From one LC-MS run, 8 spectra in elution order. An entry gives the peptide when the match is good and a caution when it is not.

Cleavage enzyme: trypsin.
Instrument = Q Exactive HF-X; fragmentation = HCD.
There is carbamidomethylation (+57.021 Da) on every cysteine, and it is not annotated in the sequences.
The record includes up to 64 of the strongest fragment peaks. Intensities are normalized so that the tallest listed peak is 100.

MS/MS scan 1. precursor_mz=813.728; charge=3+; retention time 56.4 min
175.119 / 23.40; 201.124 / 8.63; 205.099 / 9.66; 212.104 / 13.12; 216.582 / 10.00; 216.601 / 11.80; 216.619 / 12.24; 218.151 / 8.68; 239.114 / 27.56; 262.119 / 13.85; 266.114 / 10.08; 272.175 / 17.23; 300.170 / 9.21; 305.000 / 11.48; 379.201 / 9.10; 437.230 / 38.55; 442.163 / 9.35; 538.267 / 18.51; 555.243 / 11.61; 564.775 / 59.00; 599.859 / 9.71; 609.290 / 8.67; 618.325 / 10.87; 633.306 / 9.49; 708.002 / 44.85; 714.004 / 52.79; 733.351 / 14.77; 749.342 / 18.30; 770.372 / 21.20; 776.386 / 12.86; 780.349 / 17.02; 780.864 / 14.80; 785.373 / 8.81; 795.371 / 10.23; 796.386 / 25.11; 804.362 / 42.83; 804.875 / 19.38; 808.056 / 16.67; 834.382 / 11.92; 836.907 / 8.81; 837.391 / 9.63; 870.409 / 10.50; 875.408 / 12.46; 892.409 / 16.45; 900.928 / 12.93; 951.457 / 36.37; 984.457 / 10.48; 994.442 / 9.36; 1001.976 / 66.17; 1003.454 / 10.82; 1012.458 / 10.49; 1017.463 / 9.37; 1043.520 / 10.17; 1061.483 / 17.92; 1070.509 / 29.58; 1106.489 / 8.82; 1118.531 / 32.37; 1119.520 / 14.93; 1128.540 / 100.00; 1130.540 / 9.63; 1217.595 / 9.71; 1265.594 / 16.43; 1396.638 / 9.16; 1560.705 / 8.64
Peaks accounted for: nothing assigned
Best candidate: unidentified

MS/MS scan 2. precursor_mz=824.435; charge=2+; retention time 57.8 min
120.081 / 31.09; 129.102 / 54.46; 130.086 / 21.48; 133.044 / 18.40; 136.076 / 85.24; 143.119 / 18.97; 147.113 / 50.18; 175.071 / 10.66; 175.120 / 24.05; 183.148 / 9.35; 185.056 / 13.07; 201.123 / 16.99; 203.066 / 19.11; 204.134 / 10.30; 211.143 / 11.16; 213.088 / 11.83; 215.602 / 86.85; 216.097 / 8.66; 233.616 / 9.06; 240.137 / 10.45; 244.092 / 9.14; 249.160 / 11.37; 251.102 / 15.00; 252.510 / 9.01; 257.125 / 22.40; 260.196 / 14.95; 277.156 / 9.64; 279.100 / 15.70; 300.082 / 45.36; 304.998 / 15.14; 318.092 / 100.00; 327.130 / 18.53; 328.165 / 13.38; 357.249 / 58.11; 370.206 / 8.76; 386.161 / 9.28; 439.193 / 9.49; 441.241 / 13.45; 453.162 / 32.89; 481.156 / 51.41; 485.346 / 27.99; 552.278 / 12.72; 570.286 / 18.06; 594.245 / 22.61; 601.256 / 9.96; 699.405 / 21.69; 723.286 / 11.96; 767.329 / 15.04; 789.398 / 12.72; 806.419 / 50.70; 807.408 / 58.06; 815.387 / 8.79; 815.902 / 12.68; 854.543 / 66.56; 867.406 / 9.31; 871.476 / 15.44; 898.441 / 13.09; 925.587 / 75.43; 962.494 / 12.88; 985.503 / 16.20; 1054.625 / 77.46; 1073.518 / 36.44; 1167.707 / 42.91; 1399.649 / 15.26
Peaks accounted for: nothing assigned
Best candidate: not identified

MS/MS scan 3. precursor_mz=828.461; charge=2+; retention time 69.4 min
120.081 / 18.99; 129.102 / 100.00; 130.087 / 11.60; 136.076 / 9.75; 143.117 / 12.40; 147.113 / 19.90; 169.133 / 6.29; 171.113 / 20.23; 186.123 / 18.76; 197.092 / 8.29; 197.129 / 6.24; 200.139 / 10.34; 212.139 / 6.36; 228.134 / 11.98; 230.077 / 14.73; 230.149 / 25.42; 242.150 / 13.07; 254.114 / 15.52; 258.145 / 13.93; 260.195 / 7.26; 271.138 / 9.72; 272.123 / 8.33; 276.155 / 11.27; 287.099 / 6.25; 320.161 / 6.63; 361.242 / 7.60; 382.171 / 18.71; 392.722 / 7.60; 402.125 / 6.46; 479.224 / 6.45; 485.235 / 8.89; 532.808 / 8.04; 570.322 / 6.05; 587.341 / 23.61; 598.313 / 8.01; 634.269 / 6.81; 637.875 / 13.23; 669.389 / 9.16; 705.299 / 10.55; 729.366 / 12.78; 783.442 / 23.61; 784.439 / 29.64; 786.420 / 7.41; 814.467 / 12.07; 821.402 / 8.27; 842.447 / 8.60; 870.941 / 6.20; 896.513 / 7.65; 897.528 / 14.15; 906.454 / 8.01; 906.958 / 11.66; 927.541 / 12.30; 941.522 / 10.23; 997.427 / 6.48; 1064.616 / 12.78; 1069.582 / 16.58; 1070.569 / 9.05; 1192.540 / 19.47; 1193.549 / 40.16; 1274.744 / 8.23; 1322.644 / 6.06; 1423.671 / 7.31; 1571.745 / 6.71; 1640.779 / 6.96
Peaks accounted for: 147.113 = y1 +K; 260.195 = y2 +L; 361.242 = y3 +T; 587.341 = y5 +PE; 814.467 = y7 +VQ; 927.541 = y8 +L; 1064.616 = y9 +H; 532.808 = y9^2; 1274.744 = y11 +PL; 637.875 = y11^2; 197.092 = b2 +VN[-17.0265]; 254.114 = b3 +G; 382.171 = b4 +Q; 479.224 = b5 +P; 729.366 = b7 +LH; 842.447 = b8 +L; 941.522 = b9 +V; 1069.582 = b10 +Q; 129.102 = y1-H2O; 130.087 = y1-NH3; 570.322 = y5-NH3
Best candidate: VN[-17.0265]GQPLHLVQPETLK, likely, 65%; VNGQ[-17.0265]PLHLVQPETLK, long shot, 5%
The site of the modification is ambiguous.

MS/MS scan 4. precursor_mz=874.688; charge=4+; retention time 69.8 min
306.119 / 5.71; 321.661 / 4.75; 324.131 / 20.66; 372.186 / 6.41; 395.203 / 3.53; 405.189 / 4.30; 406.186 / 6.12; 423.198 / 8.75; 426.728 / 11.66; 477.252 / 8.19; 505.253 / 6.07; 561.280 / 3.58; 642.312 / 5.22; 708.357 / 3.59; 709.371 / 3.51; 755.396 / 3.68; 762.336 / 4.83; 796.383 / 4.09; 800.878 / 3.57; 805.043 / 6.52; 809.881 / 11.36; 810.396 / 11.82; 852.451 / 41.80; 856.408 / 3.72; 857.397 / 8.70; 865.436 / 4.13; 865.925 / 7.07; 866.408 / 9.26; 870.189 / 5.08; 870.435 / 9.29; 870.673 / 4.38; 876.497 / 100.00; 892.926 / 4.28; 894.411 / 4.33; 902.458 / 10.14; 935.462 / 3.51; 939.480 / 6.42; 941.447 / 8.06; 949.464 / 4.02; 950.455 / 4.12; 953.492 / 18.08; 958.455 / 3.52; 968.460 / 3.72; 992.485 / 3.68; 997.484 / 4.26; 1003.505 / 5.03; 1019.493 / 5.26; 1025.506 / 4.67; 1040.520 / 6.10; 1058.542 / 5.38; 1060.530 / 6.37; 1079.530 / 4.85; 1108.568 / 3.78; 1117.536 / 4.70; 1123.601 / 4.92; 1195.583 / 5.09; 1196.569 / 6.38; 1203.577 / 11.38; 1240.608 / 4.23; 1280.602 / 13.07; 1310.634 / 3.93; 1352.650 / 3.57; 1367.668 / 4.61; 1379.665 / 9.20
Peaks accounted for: nothing assigned
Best candidate: unidentified

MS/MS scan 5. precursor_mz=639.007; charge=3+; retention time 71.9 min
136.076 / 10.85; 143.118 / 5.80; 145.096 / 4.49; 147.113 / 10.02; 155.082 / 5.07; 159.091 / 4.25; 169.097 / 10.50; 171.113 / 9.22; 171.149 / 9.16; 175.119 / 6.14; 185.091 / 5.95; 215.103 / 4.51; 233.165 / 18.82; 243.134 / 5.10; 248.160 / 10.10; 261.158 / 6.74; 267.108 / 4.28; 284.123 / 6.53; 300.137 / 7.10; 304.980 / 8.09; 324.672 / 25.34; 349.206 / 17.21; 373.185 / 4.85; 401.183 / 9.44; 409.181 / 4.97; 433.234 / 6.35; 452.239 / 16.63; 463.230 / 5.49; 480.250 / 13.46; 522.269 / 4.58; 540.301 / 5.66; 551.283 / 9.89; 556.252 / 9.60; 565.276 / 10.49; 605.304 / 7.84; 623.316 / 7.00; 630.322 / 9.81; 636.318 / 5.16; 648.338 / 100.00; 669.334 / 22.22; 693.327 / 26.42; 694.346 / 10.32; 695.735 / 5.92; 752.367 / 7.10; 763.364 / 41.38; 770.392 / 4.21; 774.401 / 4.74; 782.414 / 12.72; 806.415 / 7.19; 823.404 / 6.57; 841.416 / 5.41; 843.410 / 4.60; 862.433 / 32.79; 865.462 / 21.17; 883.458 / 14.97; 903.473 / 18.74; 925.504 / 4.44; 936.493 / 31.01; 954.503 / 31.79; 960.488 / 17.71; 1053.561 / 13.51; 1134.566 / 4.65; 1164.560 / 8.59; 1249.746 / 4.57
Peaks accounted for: nothing assigned
Best candidate: no confident match

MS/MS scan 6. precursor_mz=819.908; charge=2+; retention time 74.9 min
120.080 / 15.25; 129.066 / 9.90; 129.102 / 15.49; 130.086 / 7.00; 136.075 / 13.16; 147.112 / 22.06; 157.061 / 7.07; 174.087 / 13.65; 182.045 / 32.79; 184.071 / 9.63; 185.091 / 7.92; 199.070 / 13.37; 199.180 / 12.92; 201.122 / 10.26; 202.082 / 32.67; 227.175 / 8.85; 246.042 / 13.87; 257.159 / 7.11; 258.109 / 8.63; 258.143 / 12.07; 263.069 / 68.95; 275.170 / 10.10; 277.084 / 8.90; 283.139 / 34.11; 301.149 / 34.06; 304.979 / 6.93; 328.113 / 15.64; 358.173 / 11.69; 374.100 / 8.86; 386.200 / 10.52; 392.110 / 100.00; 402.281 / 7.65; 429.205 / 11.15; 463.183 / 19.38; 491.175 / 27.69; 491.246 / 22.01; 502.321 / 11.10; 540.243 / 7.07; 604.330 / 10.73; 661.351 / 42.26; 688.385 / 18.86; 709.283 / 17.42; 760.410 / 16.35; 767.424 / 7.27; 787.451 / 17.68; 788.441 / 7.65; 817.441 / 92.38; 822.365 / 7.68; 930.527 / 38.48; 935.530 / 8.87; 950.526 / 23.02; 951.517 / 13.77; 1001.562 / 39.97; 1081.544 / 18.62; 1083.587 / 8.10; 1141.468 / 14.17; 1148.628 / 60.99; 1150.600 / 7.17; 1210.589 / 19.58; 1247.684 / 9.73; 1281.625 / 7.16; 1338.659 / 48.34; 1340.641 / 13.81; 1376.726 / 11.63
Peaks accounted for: nothing assigned
Best candidate: not identified

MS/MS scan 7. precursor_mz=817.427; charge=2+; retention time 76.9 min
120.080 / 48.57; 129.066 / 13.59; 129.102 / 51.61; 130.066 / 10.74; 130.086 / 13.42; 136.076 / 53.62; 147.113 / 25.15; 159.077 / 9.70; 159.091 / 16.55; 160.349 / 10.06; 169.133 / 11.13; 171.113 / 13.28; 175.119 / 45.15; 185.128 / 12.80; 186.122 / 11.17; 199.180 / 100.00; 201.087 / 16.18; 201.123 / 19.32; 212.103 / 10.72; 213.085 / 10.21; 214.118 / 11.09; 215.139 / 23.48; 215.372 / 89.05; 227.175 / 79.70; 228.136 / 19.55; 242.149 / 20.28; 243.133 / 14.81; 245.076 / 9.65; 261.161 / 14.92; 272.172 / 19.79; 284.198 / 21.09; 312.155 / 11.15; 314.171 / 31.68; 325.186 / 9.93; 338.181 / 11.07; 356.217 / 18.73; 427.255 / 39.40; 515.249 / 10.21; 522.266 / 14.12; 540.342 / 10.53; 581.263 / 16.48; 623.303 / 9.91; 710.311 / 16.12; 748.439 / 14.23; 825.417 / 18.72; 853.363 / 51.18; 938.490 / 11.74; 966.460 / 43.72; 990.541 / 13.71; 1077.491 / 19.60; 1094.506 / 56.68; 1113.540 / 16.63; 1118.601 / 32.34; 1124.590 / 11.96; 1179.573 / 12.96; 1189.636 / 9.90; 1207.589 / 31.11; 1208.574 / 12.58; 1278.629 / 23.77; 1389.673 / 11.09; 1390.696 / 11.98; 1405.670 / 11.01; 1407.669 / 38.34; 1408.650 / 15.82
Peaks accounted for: 175.119 = y1 +R; 338.181 = y2 +Y; 581.263 = y4 +NE; 710.311 = y5 +E; 853.363 = y6 +E[+14.0157]; 966.460 = y7 +L; 1094.506 = y8 +Q; 1207.589 = y9 +L; 1278.629 = y10 +A; 1407.669 = y11 +E; 227.175 = b2 +LI; 356.217 = b3 +E; 427.255 = b4 +A; 540.342 = b5 +L; 1077.491 = y8-NH3; 1389.673 = y11-H2O; 199.180 = a2; 185.128 = int(AL); 201.087 = int(EA); 215.139 = int(IE-CO); 242.149 = int(LQ); 243.133 = int(IE); 314.171 = int(IEA); 136.076 = immonium Y
Best candidate: LIEALQLE[+14.0157]ENEYR, very likely, 90%

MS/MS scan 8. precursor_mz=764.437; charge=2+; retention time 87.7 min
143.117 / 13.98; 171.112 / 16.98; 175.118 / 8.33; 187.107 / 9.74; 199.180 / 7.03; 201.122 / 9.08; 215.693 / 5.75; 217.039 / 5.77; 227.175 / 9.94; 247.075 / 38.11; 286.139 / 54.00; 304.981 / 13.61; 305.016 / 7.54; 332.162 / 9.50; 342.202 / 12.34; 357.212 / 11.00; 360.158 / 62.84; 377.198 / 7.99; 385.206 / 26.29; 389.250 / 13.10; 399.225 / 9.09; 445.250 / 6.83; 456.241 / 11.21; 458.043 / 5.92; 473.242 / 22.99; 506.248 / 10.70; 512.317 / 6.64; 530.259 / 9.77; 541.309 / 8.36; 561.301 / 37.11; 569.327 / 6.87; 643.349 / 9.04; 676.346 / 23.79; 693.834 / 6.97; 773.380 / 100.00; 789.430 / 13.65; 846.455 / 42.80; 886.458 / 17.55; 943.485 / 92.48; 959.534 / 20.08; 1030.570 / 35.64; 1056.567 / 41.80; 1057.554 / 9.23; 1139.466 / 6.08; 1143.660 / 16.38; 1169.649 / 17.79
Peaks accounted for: nothing assigned
Best candidate: unidentified